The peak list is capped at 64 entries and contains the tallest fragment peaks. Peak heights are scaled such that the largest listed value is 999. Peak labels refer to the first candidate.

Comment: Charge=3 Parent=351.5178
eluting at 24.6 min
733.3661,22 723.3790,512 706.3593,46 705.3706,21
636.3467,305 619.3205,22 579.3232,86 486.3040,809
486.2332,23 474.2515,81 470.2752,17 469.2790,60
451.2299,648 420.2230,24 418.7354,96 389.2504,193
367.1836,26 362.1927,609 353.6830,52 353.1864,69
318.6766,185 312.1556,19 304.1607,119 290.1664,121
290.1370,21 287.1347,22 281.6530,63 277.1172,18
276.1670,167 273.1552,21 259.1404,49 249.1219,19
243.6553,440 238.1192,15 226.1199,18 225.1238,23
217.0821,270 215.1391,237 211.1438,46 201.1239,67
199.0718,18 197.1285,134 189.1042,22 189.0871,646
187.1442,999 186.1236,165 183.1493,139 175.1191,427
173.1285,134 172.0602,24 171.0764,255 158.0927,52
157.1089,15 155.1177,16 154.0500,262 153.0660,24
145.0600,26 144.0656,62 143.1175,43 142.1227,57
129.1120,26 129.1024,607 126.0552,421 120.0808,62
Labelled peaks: 120.0808 immonium F, 129.1120 immonium R, 145.0600 int(SG), 157.1089 y1-H2O, 158.0927 y1-NH3, 173.1285 int(LS-CO), 175.1191 y1, 186.1236 int(GK), 189.0871 a2, 199.0718 b2-H2O, 201.1239 int(LS), 217.0821 b2, 226.1199 y3²⁺, 249.1219 int(FE-CO), 273.1552 int(SGK), 277.1172 int(FE), 281.6530 y4-NH3²⁺, 287.1347 y2-NH3, 290.1664 y4²⁺, 304.1607 y2, 312.1556 b3-H2O, 318.6766 y5²⁺, 353.1864 y6-H2O²⁺, 353.6830 y6-NH3²⁺, 362.1927 y6²⁺, 418.7354 y7²⁺, 420.2230 int(SGKF), 451.2299 y3, 474.2515 y8-H2O²⁺, 579.3232 y4, 619.3205 y5-NH3, 636.3467 y5, 705.3706 y6-H2O, 706.3593 y6-NH3, 723.3790 y6
Proposed peptides: {"SELSGKFER": "99%"}
Modifications: none | Calculated monoisotopic mass: 1051.5298 Da | Mass error: +1.7 ppm | Explained intensity: 49% | Backbone bonds with an ion: 7 of 8 | Observed mass: 1051.532 Da | Order not fixed by the main ion series: S1-E2

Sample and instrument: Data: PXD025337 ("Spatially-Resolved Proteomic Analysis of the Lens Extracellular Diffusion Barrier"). The sample originates from Bos taurus. Sample conditions: material: lens cortex (laser capture microdissected). The sample was digested using trypsin. Instrument: Q Exactive Plus (fragmentation by HCD).